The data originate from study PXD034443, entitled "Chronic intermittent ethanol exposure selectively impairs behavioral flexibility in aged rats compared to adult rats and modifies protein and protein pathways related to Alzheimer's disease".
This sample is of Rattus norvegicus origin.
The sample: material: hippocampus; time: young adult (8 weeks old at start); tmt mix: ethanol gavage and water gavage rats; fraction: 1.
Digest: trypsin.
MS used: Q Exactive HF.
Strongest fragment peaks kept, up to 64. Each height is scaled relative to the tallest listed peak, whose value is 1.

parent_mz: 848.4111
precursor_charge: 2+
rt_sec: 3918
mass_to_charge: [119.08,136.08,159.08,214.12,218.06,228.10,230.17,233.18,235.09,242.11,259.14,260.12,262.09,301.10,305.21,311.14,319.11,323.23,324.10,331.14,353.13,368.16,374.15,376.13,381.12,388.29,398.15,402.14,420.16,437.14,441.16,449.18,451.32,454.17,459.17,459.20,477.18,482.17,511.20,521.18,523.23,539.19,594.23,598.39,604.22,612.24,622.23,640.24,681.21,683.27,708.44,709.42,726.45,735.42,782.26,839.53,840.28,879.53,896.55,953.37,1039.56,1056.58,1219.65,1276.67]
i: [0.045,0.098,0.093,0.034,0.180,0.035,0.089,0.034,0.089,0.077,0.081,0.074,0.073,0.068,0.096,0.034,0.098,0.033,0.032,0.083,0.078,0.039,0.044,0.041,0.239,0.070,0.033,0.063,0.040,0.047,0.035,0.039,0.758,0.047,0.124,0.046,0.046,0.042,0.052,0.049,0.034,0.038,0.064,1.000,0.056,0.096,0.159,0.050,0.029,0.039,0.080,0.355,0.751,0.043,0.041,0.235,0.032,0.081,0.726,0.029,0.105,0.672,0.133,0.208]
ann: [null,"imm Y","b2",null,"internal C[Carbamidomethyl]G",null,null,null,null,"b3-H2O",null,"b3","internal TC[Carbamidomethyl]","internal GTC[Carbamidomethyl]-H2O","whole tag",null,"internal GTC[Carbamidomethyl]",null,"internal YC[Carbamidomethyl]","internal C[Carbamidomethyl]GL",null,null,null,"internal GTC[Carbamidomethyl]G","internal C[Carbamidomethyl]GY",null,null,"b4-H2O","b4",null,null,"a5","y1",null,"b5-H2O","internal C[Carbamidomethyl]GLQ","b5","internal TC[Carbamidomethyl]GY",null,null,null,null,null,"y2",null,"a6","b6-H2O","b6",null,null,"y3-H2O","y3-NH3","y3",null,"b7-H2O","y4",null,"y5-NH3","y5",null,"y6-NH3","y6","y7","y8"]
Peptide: TGTC[Carbamidomethyl]GYC[Carbamidomethyl]GLQFK[TMTpro] (firm)
Elemental formula: C67[13C]7H115N17[15N]2O22S2
Calculated mass: 1694.8081 Da
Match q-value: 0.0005
Observed mass: 1694.808 Da
Residues the ladder does not order: T1-G2